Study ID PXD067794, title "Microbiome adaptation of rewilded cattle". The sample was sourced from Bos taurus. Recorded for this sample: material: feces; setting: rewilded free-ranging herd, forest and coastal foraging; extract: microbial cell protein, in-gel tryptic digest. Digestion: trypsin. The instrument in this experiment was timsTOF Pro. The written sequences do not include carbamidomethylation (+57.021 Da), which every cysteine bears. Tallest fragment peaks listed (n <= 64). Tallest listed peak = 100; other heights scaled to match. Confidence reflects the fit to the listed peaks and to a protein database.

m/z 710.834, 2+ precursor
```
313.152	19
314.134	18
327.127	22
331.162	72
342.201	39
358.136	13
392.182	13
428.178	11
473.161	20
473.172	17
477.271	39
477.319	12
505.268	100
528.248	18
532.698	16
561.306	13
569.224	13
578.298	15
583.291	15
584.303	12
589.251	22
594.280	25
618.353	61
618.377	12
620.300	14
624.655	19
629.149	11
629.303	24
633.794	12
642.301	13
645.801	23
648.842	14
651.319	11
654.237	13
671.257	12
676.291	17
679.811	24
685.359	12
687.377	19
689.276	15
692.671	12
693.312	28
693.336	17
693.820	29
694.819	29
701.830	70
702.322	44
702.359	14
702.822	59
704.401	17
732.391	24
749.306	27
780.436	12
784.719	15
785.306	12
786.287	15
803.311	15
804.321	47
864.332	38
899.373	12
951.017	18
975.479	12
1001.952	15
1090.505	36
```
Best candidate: LLDYLNQDDPNT
Assignment confidence: high, 99%
Competing matches: n/a
Mods: none
Elemental formula: C61H93N15O24
Theoretical neutral mass: 1419.6518 Da
Bonds covered: 6 of 11
Specificity: one end was not made by the enzyme
Residues the ladder does not order: L1-D3, Q7-D8, P10-T12
Identified fragments: y3 at 331.162; y6 at 689.276; y7 at 803.311; b3 at 342.201; b4 at 505.268; b5 at 618.353; b6 at 732.391; b8 at 975.479; b9 at 1090.505; y3-H2O at 313.152; y3-NH3 at 314.134; y4-H2O at 428.178; y6-H2O at 671.257; y7-H2O at 785.306; y7-NH3 at 786.287; y8-NH3 at 899.373; a4 at 477.271; a6 at 704.401; precursor-H2O++ at 701.830; precursor-NH3++ at 702.322; internal NQD at 358.136; internal LDY at 392.182; internal NQDD at 473.161; precursor-NH3++ isotope at 702.822